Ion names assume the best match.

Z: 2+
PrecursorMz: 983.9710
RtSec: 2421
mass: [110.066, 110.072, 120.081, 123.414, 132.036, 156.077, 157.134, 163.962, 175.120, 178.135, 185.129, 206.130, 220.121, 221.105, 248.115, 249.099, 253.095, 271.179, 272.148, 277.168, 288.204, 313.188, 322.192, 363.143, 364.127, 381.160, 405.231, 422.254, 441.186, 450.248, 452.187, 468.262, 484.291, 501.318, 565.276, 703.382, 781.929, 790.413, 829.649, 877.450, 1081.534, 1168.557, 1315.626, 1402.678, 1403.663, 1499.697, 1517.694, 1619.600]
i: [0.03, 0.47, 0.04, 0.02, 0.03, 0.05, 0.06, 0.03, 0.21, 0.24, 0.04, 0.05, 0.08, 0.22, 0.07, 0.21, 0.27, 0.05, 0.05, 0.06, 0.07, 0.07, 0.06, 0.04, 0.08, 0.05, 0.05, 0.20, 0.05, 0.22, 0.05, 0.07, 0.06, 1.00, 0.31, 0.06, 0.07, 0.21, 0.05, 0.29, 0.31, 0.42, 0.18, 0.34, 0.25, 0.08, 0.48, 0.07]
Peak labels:
- 175.120: y_1
- 288.204: y_2
- 501.318: y_4
- 703.382: y_6
- 790.413: y_7
- 877.450: y_8
- 1081.534: y_10
- 1168.557: y_11
- 1315.626: y_12
- 1402.678: y_13
- 1517.694: y_14
- 185.129: b_2
- 313.188: b_3
- 450.248: b_4
- 565.276: b_5
- 271.179: y_2-NH3
- 484.291: y_4-NH3
- 1499.697: y_14-H2O
- 157.134: a_2
- 422.254: a_4
- 253.095: internal HN[+0.9840]
- 110.072: immonium H
- 120.081: immonium F
Sequence: LAQHN[+0.9840]SFSGFSSSDNVLR (confident)
Modified residues: deamidation on N5
Theoretical neutral mass: 1965.9181 Da
Mass error: +4.8 ppm
Share of listed intensity explained: 73%
Cleavages seen: 13 of 17
Source protein: Raftlin-2 (RFTN2, Q52LD8)
Location: 465-482
Residues the ladder does not order: L1-A2, G9-F10, S13-D14, N15-V16

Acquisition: Sample species: Homo sapiens. Enzymatic digestion was performed using trypsin. Fragmented by HCD.